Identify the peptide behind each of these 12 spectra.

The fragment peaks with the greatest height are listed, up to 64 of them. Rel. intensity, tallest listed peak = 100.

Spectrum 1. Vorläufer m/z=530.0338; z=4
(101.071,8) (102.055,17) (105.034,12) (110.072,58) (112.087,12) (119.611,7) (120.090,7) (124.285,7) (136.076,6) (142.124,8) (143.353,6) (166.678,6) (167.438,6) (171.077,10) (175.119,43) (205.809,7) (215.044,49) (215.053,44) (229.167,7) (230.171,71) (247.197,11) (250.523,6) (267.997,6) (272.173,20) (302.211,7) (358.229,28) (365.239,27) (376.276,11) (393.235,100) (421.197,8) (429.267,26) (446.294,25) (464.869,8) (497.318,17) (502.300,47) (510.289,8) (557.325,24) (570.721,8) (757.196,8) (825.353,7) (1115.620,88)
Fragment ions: 175.12 -> y1+, 302.21 -> y3++, 1115.62 -> y7+, 358.23 -> b1+, 429.27 -> b2+, 557.33 -> b3+, 101.07 -> imm. Q, 102.06 -> imm. E, 110.07 -> imm. H, 112.09 -> imm. R-NH3, 136.08 -> imm. Y, 230.17 -> intact tag
Best hit: [TMT6plex]-QAQTSQEPYHDK[TMT6plex]AR
Confidence: 0.90
Lower-ranked matches: none

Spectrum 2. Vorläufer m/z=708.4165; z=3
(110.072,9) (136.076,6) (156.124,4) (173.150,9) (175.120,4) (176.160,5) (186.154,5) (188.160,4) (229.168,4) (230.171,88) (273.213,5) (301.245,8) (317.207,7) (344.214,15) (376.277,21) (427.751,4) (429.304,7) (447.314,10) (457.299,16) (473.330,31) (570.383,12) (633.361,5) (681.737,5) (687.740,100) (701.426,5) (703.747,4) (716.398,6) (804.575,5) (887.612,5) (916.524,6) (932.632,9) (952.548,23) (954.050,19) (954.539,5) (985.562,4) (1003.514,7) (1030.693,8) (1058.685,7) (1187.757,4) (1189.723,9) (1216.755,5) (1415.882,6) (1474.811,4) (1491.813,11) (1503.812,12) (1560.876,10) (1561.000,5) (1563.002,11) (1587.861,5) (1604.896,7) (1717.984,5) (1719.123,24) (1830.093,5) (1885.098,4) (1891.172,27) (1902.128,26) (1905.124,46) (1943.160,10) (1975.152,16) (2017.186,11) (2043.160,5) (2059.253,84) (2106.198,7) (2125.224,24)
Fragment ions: 376.28 -> y1+, 447.31 -> y2+, 804.58 -> y3+, 932.63 -> y4+, 429.30 -> y2-H2O+, 230.17 -> intact tag
Best hit: [Acetyl]-TM[Oxidation]DK[TMT6plex]SELVQK[TMT6plex]AK[TMT6plex]
Confidence: 0.90
Lower-ranked matches: none

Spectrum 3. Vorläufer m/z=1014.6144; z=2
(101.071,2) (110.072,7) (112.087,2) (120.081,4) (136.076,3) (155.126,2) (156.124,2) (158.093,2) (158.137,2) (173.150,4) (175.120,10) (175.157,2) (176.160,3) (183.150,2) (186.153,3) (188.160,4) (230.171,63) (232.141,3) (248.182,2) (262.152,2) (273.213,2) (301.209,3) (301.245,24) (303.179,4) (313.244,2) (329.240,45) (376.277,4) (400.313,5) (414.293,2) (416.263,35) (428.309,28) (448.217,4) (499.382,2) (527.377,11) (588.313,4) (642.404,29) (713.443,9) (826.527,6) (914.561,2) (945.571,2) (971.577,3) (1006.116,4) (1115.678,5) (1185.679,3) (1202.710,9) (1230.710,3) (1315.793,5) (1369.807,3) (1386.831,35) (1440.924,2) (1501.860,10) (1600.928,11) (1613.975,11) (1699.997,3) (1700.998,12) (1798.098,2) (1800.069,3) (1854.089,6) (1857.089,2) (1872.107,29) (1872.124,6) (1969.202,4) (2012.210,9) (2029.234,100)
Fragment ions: 175.12 -> y1+, 232.14 -> y2+, 303.18 -> y3+, 416.26 -> y4+, 588.31 -> y6+, 945.57 -> y7+, 1115.68 -> y9+, 1202.71 -> y10+, 1315.79 -> y11+, 1386.83 -> y12+, 1501.86 -> y13+, 1600.93 -> y14+, 1700.00 -> y15+, 329.24 -> b1+, 428.31 -> b2+, 527.38 -> b3+, 642.40 -> b4+, 713.44 -> b5+, 826.53 -> b6+, 1440.92 -> b10+, 158.09 -> y1-NH3+, 1185.68 -> y10-NH3+, 1369.81 -> y12-NH3+, 301.25 -> a1+, 400.31 -> a2+, 499.38 -> a3+, 112.09 -> imm. R-NH3, 230.17 -> intact tag
Best hit: [TMT6plex]-VVVDALSGLK[TMT6plex]GDLAGR
Confidence: 0.99
Lower-ranked matches: none

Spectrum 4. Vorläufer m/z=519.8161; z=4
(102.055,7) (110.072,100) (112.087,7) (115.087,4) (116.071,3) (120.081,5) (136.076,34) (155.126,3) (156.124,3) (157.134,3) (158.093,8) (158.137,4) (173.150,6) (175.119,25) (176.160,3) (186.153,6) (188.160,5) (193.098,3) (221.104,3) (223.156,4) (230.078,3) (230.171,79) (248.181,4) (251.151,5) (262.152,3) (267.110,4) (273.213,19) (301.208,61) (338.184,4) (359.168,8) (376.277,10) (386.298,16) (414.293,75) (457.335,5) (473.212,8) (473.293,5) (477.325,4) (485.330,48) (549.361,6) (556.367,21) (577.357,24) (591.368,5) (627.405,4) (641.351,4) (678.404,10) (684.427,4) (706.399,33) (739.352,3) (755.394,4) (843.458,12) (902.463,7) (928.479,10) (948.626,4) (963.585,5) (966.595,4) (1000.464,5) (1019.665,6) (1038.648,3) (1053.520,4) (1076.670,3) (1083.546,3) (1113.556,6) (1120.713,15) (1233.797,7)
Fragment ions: 376.28 -> y1+, 477.33 -> y2+, 591.37 -> y3+, 948.63 -> y4+, 1019.67 -> y5+, 1120.71 -> y6+, 1233.80 -> y7+, 301.21 -> b1+, 414.29 -> b2+, 577.36 -> b3+, 706.40 -> b4+, 843.46 -> b5+, 273.21 -> a1+, 386.30 -> a2+, 549.36 -> a3+, 678.40 -> a4+, 223.16 -> int. HL-CO, 251.15 -> int. HL, 267.11 -> int. EH, 102.06 -> imm. E, 110.07 -> imm. H, 136.08 -> imm. Y, 230.17 -> intact tag
Best hit: [TMT6plex]-ALYEHLTAK[TMT6plex]NTK[TMT6plex]
Confidence: 0.99
Lower-ranked matches: none

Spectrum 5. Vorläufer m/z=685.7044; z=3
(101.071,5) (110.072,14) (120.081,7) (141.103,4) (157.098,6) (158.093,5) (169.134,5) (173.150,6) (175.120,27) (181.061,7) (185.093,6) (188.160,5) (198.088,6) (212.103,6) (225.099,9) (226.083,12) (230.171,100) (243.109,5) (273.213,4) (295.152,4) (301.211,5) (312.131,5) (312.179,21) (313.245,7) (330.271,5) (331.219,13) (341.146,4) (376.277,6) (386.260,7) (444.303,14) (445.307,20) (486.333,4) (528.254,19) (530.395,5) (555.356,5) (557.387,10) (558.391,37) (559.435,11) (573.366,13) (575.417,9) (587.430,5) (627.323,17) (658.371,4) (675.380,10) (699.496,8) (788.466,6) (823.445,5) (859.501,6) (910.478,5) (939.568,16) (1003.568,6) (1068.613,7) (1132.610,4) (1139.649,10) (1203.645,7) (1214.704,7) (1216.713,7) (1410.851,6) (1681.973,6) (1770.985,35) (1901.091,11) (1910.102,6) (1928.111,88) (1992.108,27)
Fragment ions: 175.12 -> y1+, 675.38 -> y7+, 788.47 -> y8+, 859.50 -> y9+, 587.43 -> b1+, 158.09 -> y1-NH3+, 1003.57 -> b5-CH4SO+, 1132.61 -> b6-CH4SO+, 1203.65 -> b7-CH4SO+, 559.44 -> a1+, 230.17 -> intact tag
Best hit: [TMT6plex]-K[TMT6plex]M[Oxidation]M[Oxidation]ADEALGSGLVSR
Confidence: 0.90
Lower-ranked matches: none

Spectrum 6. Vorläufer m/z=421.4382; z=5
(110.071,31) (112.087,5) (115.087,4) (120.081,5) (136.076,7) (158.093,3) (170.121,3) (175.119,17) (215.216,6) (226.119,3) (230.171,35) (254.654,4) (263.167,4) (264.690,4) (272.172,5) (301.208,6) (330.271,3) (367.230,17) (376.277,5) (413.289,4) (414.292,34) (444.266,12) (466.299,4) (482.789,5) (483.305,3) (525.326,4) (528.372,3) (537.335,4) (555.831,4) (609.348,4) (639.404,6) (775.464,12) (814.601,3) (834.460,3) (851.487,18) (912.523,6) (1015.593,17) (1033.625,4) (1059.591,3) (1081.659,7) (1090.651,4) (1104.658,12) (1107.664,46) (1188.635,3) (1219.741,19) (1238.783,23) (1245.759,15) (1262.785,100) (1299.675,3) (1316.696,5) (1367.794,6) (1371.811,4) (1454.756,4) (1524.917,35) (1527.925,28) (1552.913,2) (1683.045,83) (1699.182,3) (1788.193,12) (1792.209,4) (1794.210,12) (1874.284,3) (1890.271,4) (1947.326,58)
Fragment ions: 175.12 -> y1+, 775.46 -> y5+, 912.52 -> y6+, 1059.59 -> y7+, 1188.64 -> y8+, 1316.70 -> y9+, 367.23 -> b1+, 466.30 -> b2+, 537.34 -> b3+, 263.17 -> b5+++, 158.09 -> y1-NH3+, 1299.68 -> y9-NH3+, 110.07 -> imm. H, 112.09 -> imm. R-NH3, 120.08 -> imm. F, 230.17 -> intact tag
Best hit: [TMT6plex]-HVALHQEFHGK[TMT6plex]GER
Confidence: 0.90
Lower-ranked matches: none

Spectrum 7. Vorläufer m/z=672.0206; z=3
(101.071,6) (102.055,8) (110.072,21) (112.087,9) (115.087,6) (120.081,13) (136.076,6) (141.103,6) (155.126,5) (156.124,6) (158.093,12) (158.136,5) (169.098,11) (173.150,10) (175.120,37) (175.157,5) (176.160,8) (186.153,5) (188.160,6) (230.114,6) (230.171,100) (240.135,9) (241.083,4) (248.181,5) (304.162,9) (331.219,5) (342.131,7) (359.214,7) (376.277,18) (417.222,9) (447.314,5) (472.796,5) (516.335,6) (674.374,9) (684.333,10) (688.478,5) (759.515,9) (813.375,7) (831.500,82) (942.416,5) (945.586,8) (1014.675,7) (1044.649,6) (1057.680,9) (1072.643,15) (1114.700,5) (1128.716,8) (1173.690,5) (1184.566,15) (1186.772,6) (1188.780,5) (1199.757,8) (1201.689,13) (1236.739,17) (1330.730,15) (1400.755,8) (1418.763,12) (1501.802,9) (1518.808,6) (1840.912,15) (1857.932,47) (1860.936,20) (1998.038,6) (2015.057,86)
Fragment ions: 175.12 -> y1+, 684.33 -> y6+, 813.38 -> y7+, 942.42 -> y8+, 359.21 -> b1+, 831.50 -> b3+, 472.80 -> b4++, 1072.64 -> b5+, 1201.69 -> b6+, 1330.73 -> b7+, 1518.81 -> b9+, 158.09 -> y1-NH3+, 331.22 -> a1+, 688.48 -> a2+, 1044.65 -> a5+, 1173.69 -> a6+, 101.07 -> imm. Q, 102.06 -> imm. E, 112.09 -> imm. R-NH3, 120.08 -> imm. F, 230.17 -> intact tag
Best hit: [TMT6plex]-EK[TMT6plex]DIQEESTFSSR
Confidence: 0.99
Lower-ranked matches: none

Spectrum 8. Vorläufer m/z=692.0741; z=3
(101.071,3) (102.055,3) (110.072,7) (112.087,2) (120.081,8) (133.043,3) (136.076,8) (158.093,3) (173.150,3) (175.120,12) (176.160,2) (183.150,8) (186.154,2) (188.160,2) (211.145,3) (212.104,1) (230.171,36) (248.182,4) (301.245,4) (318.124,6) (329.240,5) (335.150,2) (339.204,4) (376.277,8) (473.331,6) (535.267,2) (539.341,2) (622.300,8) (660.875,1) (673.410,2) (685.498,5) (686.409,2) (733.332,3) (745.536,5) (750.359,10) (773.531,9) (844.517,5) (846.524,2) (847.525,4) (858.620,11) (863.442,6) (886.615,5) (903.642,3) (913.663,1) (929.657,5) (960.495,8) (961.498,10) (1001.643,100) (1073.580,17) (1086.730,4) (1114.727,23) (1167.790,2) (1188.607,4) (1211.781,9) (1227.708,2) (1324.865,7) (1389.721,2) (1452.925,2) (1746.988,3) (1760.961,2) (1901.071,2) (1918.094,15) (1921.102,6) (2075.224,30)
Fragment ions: 175.12 -> y1+, 335.15 -> y2+, 535.27 -> y4+, 622.30 -> y5+, 750.36 -> y6+, 863.44 -> y7+, 960.50 -> y8+, 1073.58 -> y9+, 1188.61 -> y10+, 329.24 -> b1+, 773.53 -> b3+, 886.62 -> b4+, 1001.64 -> b5+, 1114.73 -> b6+, 1211.78 -> b7+, 1324.87 -> b8+, 1452.93 -> b9+, 158.09 -> y1-NH3+, 318.12 -> y2-NH3+, 733.33 -> y6-NH3+, 301.25 -> a1+, 745.54 -> a3+, 858.62 -> a4+, 1086.73 -> a6+, 183.15 -> int. LP-CO, 211.15 -> int. LP, 339.20 -> int. PIQ, 673.41 -> int. K[TMT6plex]SID, 101.07 -> imm. Q, 112.09 -> imm. R-NH3, 133.04 -> imm. C(cam), 230.17 -> intact tag
Best hit: [TMT6plex]-VK[TMT6plex]SIDLPIQSSLC[Carbamidomethyl]R
Confidence: 0.99
Lower-ranked matches: none

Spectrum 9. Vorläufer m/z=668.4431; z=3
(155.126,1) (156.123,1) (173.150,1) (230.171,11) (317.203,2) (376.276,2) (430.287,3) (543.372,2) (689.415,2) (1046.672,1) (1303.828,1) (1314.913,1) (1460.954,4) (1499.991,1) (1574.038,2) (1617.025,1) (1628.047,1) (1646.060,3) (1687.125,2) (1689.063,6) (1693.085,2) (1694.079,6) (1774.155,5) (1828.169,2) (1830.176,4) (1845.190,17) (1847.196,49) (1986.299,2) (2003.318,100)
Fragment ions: 376.28 -> y1+, 689.42 -> y4+, 1046.67 -> y5+, 1460.95 -> y7+, 1574.04 -> y8+, 1687.13 -> y9+, 317.20 -> b1+, 430.29 -> b2+, 543.37 -> b3+, 1314.91 -> b6+, 1499.99 -> b8+, 1628.05 -> b9+, 2003.32 -> precursor+, 230.17 -> intact tag
Best hit: [TMT6plex]-SLIGK[TMT6plex]K[TMT6plex]GQQK[TMT6plex]
Confidence: 0.90
Lower-ranked matches: none

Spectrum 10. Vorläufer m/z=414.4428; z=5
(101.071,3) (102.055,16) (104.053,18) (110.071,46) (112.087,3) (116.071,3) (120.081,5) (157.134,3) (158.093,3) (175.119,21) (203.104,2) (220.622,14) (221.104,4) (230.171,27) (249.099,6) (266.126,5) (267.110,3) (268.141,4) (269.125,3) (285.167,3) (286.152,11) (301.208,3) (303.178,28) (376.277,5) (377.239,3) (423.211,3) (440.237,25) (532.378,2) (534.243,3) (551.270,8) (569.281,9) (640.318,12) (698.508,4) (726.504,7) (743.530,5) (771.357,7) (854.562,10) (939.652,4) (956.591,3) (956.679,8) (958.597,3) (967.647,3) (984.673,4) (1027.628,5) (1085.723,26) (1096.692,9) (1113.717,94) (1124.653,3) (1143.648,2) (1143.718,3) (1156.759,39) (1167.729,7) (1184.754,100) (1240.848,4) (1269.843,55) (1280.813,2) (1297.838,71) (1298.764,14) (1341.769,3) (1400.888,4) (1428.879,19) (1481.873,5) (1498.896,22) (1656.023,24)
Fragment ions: 175.12 -> y1+, 303.18 -> y2+, 440.24 -> y3+, 220.62 -> y3++, 569.28 -> y4+, 640.32 -> y5+, 771.36 -> y6+, 743.53 -> b2+, 984.67 -> b4+, 1113.72 -> b5+, 1184.75 -> b6+, 1297.84 -> b7+, 1428.88 -> b8+, 158.09 -> y1-NH3+, 285.17 -> y2-H2O+, 286.15 -> y2-NH3+, 423.21 -> y3-NH3+, 551.27 -> y4-H2O+, 726.50 -> b2-NH3+, 854.56 -> b3-NH3+, 967.65 -> b4-NH3+, 1096.69 -> b5-NH3+, 1167.73 -> b6-NH3+, 1280.81 -> b7-NH3+, 956.68 -> a4+, 1085.72 -> a5+, 1156.76 -> a6+, 1269.84 -> a7+, 1400.89 -> a8+, 249.10 -> int. EH-H2O, 266.13 -> int. HQ, 267.11 -> int. EH, 101.07 -> imm. Q, 102.06 -> imm. E, 104.05 -> imm. M, 110.07 -> imm. H, 112.09 -> imm. R-NH3, 230.17 -> intact tag
Best hit: [TMT6plex]-RK[TMT6plex]QLEALMAEHQR
Confidence: 0.99
Lower-ranked matches: none

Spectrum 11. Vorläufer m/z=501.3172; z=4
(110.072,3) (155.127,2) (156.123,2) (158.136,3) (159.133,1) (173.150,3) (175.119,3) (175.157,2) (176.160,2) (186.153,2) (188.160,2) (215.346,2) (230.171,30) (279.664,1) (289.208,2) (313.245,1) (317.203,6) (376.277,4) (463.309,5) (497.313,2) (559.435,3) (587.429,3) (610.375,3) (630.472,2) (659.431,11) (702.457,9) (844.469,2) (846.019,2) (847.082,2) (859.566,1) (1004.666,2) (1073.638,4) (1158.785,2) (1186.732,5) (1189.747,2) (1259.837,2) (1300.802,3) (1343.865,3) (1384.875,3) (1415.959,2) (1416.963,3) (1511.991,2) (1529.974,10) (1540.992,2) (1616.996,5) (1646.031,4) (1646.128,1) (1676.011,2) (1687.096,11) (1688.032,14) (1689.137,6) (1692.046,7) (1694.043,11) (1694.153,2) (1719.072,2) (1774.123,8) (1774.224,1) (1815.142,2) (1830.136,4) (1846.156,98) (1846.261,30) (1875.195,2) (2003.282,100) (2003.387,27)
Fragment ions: 844.47 -> y5+, 1300.80 -> y7+, 587.43 -> b1+, 702.46 -> b2+, 1158.79 -> b4+, 1384.88 -> b6+, 559.44 -> a1+, 230.17 -> intact tag
Best hit: [TMT6plex]-K[TMT6plex]DVK[TMT6plex]PENK[TMT6plex]Q
Confidence: 0.90
Lower-ranked matches: none

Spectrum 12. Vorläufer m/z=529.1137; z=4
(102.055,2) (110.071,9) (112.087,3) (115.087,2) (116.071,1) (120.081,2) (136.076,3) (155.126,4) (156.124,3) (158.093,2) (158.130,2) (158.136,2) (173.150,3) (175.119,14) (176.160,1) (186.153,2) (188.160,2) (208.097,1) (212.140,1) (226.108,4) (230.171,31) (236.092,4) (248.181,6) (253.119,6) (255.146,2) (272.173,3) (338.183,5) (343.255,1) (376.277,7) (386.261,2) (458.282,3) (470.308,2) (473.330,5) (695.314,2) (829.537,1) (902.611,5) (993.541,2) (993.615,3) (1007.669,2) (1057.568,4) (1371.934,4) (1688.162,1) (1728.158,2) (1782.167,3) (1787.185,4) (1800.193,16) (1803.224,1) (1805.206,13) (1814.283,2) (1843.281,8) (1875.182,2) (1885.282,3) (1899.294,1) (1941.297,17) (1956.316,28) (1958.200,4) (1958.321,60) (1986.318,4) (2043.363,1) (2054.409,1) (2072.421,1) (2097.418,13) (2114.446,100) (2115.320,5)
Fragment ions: 175.12 -> y1+, 272.17 -> y2+, 1371.93 -> b6+, 158.09 -> y1-NH3+, 255.15 -> y2-NH3+, 112.09 -> imm. R-NH3, 230.17 -> intact tag
Best hit: [TMT6plex]-SK[TMT6plex]K[TMT6plex]IVQLK[TMT6plex]PR
Confidence: 0.90
Lower-ranked matches: none

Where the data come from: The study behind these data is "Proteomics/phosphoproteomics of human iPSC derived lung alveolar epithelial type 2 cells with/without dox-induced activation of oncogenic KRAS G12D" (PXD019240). Source organism: Homo sapiens. Proteins were proteolysed with trypsin. MS used: Q Exactive HF-X. Peaks come from MaxQuant's processed lists, in which most multiply charged fragments are given as 1+.